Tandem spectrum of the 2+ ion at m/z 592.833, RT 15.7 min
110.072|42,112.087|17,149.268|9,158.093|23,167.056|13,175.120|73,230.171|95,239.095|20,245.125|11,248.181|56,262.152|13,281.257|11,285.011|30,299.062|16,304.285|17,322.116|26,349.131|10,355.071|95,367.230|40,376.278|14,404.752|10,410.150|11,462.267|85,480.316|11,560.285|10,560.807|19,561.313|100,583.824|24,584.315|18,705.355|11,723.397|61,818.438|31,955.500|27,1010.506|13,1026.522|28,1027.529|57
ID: [TMT6plex]-HLQDLSSR
Confidence in the match: 80%
Lower-ranked matches: [TMT6plex]-HIQDLSSR, probability 20%
I/L variants: identical fragment masses.
Observed mass: 1183.651 Da
What each peak is for the first candidate: 175.120 (y1); 262.152 (y2); 462.267 (y4); 705.355 (y6); 818.438 (y7); 367.230 (b1); 480.316 (b2); 723.397 (b4); 158.093 (y1-NH3); 245.125 (y2-NH3); 583.824 (parent-H2O 2+); 110.072 (imm. H); 112.087 (imm. R-NH3); 230.171 (intact tag)

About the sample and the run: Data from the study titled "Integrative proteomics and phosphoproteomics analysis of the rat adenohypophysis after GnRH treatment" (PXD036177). The sample comes from Rattus norvegicus. The sample: material: adenohypophysis; multiplexed conditions: negative control and GnRH (gonadorelin) treated. Proteins were cut into peptides with trypsin. Acquired on Q Exactive HF with HCD.